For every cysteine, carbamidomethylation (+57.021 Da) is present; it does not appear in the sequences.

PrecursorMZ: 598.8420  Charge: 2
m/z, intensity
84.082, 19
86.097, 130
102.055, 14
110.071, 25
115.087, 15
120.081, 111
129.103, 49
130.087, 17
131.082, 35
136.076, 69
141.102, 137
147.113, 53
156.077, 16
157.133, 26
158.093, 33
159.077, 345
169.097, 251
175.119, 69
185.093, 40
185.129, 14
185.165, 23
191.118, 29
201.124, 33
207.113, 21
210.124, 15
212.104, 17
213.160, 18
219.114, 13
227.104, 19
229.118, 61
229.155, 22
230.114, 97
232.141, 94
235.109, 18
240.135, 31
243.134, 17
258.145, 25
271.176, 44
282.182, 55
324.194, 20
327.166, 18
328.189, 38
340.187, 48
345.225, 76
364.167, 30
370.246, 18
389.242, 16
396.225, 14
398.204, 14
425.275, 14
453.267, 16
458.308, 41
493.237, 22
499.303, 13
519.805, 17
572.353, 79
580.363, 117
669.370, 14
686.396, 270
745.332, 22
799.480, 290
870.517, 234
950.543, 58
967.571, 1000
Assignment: TGAPALNNLLGR
Certainty: near certain, 99%
Modified residues: none | Precursor mass error: +1.8 ppm | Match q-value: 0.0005 | Taxon: Sordaria macrospora | Observed mass: 1195.669 Da | Peptide ends: one end was not made by the enzyme
Ions assigned:
175.119 → y1
232.141 → y2
345.225 → y3
458.308 → y4
572.353 → y5
686.396 → y6
799.480 → y7
870.517 → y8
967.571 → y9
519.805 → y10 2+
159.077 → b2
230.114 → b3
327.166 → b4
398.204 → b5
158.093 → y1-NH3
669.370 → y6-NH3
950.543 → y9-NH3
212.104 → b3-H2O
131.082 → a2
141.102 → internal AP-CO
157.133 → internal AL-CO
169.097 → internal AP
185.129 → internal AL
240.135 → internal APA
282.182 → internal PAL
396.225 → internal PALN
86.097 → immonium L/I

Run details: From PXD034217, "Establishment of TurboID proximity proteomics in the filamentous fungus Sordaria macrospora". Species of origin: Sordaria macrospora. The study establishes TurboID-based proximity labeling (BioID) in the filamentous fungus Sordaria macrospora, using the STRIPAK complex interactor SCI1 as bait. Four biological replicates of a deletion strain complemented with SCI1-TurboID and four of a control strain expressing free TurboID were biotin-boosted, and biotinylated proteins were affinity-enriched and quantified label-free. The sample: material: mycelium; medium: Sordaria Westergaard's medium with 50 nM biotin and 40 mg/L arginine; time: 4 days growth; treatment: biotin boost 10 µM, 30 min; extract: biotin affinity purification (Strep-Tactin). The proteins underwent trypsin digestion. The mass spectrometer used for acquisition was Q Exactive HF. Fragment m/z values are singly charged equivalents where a charge could be assigned, and as recorded otherwise.